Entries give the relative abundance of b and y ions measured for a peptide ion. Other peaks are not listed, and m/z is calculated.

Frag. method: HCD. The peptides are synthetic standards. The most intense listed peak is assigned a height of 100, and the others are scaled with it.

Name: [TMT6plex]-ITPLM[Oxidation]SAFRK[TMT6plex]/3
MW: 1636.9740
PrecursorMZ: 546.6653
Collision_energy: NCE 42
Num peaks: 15
266.692 3 y2²⁺
340.226 2 y3²⁺
343.254 53 b1
375.745 37 y4²⁺
376.276 46 y1
419.261 19 y5²⁺
444.302 100 b2
532.377 2 y2
541.355 2 b3
597.847 3 y8²⁺
648.371 5 y9²⁺
654.439 36 b4
750.482 2 y4
837.514 6 y5
959.543 1 b7

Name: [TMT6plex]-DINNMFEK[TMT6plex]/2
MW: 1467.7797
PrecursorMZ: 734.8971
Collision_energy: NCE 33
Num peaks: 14
345.197 100 b1
376.276 67 y1
458.281 31 b2
505.318 23 y2
572.324 21 b3
652.387 26 y3
686.367 24 b4
783.427 13 y4
817.408 17 b5
897.470 9 y5
964.476 9 b6
1011.513 15 y6
1093.519 12 b7
1124.597 10 y7

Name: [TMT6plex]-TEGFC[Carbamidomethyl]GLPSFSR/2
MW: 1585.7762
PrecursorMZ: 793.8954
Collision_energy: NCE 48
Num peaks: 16
175.119 100 y1
262.151 25 y2
331.218 64 b1
409.219 16 y3
460.260 68 b2
496.251 8 y4
517.282 97 b3
593.304 32 y5
664.350 45 b4
706.388 4 y6
763.410 10 y7
824.381 35 b5
881.402 44 b6
923.440 4 y8
994.487 5 b7
1127.530 4 y10

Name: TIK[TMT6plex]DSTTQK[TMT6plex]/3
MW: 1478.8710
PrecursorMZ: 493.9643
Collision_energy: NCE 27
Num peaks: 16
215.139 22 b2
252.671 10 y2²⁺
286.702 12 b3²⁺
303.195 39 y3²⁺
344.216 20 b4²⁺
353.718 12 y4²⁺
376.276 77 y1
387.732 10 b5²⁺
504.334 88 y2
572.397 23 b3
605.382 100 y3
633.377 64 y7²⁺
687.424 23 b4
706.430 41 y4
774.456 20 b5
875.504 14 b6

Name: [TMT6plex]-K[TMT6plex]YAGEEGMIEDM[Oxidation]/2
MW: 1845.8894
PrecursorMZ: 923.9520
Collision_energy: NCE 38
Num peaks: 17
166.053 19 y1
281.080 17 y2
410.123 1 y3
568.821 30 b6²⁺
587.428 15 b1
597.332 100 b7²⁺
662.852 39 b8²⁺
719.394 8 b9²⁺
750.491 5 b2
783.916 5 b10²⁺
821.529 4 b3
841.429 8 b11²⁺
878.550 3 b4
1007.593 6 b5
1136.635 6 b6
1193.657 11 b7
1324.697 7 b8

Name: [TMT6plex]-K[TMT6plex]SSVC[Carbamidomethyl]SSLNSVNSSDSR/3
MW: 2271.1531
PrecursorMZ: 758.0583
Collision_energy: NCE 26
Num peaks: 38
175.119 5 y1
262.151 100 y2
294.218 3 b1²⁺
337.734 3 b2²⁺
377.178 2 y3
381.250 8 b3²⁺
430.784 17 b4²⁺
464.210 3 y4
483.218 2 y9²⁺
510.799 22 b5²⁺
539.760 1 y10²⁺
551.242 6 y5
554.315 16 b6²⁺
587.428 2 b1
597.831 35 b7²⁺
654.373 43 b8²⁺
665.285 20 y6
706.807 2 y13²⁺
711.395 41 b9²⁺
754.911 26 b10²⁺
761.492 1 b3
764.353 9 y7
804.445 20 b11²⁺
851.385 16 y8
860.561 4 b4
861.466 11 b12²⁺
904.982 6 b13²⁺
965.428 24 y9
1006.012 81 b15²⁺
1020.591 2 b5
1049.528 4 b16²⁺
1078.512 7 y10
1107.623 1 b6
1165.544 5 y11
1194.655 2 b7
1252.576 6 y12
1307.739 2 b8
1412.607 5 y13

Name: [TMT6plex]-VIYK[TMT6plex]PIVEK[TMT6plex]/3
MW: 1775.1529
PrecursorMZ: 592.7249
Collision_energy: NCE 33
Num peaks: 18
329.239 35 b1
376.276 16 y1
407.765 4 y5²⁺
442.323 18 b2
481.826 100 b4²⁺
505.318 19 y2
530.352 2 b5²⁺
586.394 25 y6²⁺
586.894 42 b6²⁺
604.387 23 y3
605.386 18 b3
636.428 17 b7²⁺
667.926 29 y7²⁺
700.950 14 b8²⁺
717.471 4 y4
724.468 45 y8²⁺
814.524 52 y5
962.644 3 b4

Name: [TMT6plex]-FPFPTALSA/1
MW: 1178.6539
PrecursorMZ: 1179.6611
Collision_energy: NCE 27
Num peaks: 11
377.239 54 b1
474.291 8 b2
559.309 41 y6
621.360 93 b3
706.377 5 y7
718.413 3 b4
803.430 100 y8
819.460 2 b5
890.497 4 b6
1003.581 5 b7
1090.613 3 b8

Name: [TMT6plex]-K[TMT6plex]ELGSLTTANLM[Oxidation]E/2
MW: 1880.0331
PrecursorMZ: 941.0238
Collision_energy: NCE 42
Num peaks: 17
148.060 7 y1
295.096 70 y2
408.180 7 y3
543.850 100 b6²⁺
587.428 70 b1
594.374 93 b7²⁺
644.897 48 b8²⁺
680.416 20 b9²⁺
716.471 64 b2
737.438 20 b10²⁺
829.555 29 b3
886.576 30 b4
973.608 46 b5
1086.692 21 b6
1187.740 11 b7
1288.788 7 b8
1473.868 5 b10

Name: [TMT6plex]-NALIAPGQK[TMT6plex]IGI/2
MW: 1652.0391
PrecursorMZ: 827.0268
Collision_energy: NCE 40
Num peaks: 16
344.213 41 b1
415.250 78 b2
528.334 100 b3
641.418 59 b4
659.465 12 y4
676.427 11 b9²⁺
712.456 40 b5
732.969 2 b10²⁺
787.524 5 y5
844.545 7 y6
866.530 2 b7
941.598 56 y7
994.588 5 b8
1012.635 25 y8
1125.719 7 y9
1238.803 2 y10